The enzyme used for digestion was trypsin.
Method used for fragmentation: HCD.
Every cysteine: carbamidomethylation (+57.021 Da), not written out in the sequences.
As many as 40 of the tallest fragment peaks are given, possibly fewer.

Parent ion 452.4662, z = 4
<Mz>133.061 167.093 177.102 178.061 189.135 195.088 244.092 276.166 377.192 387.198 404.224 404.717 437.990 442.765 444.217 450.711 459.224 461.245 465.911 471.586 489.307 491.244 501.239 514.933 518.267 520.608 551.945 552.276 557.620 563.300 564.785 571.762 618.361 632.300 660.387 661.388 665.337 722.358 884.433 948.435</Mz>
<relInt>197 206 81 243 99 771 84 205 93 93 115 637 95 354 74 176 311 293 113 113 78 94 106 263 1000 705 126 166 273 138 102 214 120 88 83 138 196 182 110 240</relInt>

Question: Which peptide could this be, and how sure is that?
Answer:
1. GHPIPHGGM(ox)QGGFGGQSR(me) - 0.99

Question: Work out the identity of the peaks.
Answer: 167.093 (a2), 189.135 (y1), 195.088 (b2), 276.166 (y2), 377.192 (b8++), 387.198 (y3-NH3), 404.224 (y3), 444.217 (y4-NH3), 450.711 (b9++), 461.245 (y4), 501.239 (y5-NH3), 518.267 (y5), 571.762 (b12++), 665.337 (y6), 722.358 (y7)

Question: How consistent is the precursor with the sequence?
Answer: Referenced to the computed m/z of 452.4668, the error is -1.3 ppm.

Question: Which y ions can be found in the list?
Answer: y1, y2, y3, y4, y5, y6 and y7.

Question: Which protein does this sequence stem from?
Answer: Scaffold attachment factor B1 (SAFB, Q15424), residues 885 to 902.

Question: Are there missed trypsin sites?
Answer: There are none.